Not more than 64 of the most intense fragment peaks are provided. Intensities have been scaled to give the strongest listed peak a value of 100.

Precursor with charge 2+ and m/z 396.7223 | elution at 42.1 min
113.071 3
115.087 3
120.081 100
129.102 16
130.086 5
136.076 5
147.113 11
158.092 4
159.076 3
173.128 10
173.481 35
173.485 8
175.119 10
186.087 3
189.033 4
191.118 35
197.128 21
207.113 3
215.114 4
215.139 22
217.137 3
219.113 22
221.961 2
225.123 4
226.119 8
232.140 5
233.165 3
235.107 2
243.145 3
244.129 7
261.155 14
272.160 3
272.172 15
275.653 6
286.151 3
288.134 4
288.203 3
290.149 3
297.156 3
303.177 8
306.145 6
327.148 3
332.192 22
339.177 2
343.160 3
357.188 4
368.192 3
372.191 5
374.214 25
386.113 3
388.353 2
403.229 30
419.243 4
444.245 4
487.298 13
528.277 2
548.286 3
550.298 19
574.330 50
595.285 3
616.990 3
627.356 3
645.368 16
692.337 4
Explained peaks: y1 at 175.119, y2 at 232.140, y3 at 303.177, y4 at 374.214, y5 at 487.298, y6 at 574.330, y7 at 645.368, b2 at 219.113, b3 at 306.145, y1-NH3 at 158.092, y2-NH3 at 215.114, y3-NH3 at 286.151, y4-NH3 at 357.188, y7-H2O at 627.356, b3-H2O at 288.134, a2 at 191.118, internal-AS at 159.076, internal-ASL at 272.160, Imm-F at 120.081
Sequences that fit:
  FASLAAGR 0.99
PTMs: none
Molecular formula: C35H57N11O10
Calculated monoisotopic mass: 791.4290 Da
Precursor error: +1.3 ppm
Explained intensity: 48%
Backbone bonds with an ion: 7 of 7
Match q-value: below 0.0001
Neutral mass: 791.430 Da
Residues whose order the peaks leave open: none

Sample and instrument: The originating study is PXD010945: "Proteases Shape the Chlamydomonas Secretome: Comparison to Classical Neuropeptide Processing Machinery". The biological source of the sample is Chlamydomonas reinhardtii. Experimental condition: material: soluble secretome of mating gametes; extract: SDS-PAGE gel slice, tryptic digest. Protease: trypsin. The fragmentation method was HCD, and the measurements were made on Orbitrap Fusion.